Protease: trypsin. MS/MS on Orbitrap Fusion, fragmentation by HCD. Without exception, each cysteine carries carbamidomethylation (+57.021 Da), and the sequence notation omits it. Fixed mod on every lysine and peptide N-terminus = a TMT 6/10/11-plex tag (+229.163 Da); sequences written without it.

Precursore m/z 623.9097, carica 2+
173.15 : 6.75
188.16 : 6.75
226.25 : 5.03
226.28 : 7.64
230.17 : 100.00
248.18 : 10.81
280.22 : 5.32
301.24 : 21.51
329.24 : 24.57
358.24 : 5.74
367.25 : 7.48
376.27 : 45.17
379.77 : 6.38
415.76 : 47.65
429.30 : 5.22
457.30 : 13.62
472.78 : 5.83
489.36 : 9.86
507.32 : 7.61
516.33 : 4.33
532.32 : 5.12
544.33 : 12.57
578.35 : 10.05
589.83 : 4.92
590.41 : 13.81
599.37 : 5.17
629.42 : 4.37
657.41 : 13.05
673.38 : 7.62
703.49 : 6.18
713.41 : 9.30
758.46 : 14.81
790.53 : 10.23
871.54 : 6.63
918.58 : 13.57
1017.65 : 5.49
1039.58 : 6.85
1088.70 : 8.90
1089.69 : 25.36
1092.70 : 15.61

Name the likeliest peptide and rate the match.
{"VQSLTIK": "99%"}

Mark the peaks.
cleaved tag at 230.17; a(1) at 301.24; b(1) at 329.24; y(1) at 376.27; a(2) at 429.30; b(2) at 457.30; y(2) at 489.36; a(3) at 516.33; b(3) at 544.33; y(3) at 590.41; a(4) at 629.42; b(4) at 657.41; y(4) at 703.49; b(5) at 758.46; y(5) at 790.53; b(6) at 871.54; y(6) at 918.58

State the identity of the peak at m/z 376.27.
m/z 376.27: y(1), the last residue (K), charge 1+.

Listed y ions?
y1, y2, y3, y4, y5 and y6.

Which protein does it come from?
Ankyrin repeat domain-containing protein 50 (ANKRD50, Q9ULJ7), residues 1128 to 1134.